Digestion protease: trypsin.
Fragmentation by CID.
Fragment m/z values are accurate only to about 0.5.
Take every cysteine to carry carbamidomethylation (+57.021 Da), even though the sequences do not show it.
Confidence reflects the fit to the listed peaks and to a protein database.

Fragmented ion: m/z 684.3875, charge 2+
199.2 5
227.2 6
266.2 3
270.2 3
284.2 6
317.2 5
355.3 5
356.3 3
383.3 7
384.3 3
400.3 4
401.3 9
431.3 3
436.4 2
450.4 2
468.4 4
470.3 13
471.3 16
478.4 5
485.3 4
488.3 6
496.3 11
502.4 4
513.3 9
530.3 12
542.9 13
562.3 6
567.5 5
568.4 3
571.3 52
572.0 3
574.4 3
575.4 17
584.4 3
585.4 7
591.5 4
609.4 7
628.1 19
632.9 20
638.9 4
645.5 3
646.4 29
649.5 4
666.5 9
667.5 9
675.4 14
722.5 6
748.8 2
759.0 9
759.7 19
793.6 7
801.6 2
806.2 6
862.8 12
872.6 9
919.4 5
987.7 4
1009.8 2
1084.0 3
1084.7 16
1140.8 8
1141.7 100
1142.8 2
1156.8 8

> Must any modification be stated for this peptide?
Yes, record a heavy SILAC label on K13.

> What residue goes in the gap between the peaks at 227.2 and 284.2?
Observed 57.0, residue mass 57.0, matched to glycine (G).

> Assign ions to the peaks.
488.3 -> y4, 575.4 -> y5 +S, 646.4 -> y6 +A, 759.7 -> y7 +L, 872.6 -> y8 +L, 987.7 -> y9 +D, 1084.7 -> y10 +P, 542.9 -> y10^2, 1141.7 -> y11 +G, 571.3 -> y11^2, 628.1 -> y12^2 +I, 227.2 -> b2 +LI, 284.2 -> b3 +G, 496.3 -> b5 +PD, 609.4 -> b6 +L, 722.5 -> b7 +L, 793.6 -> b8 +A, 1156.8 -> b11 +SFE, 470.3 -> y4-H2O, 471.3 -> y4-NH3, 266.2 -> b3-H2O, 478.4 -> b5-H2O, 591.5 -> b6-H2O, 862.8 -> b9-H2O, 1009.8 -> b10-H2O, 468.4 -> a5, 675.4 -> p-H2O^2, 1142.8 -> y11+i

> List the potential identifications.
LIGPDLLASFEGK[+8.0142], firm, 99%

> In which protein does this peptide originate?
Phosphoribosylglycinamide formyltransferase (purN, P65897), residues 93 to 105.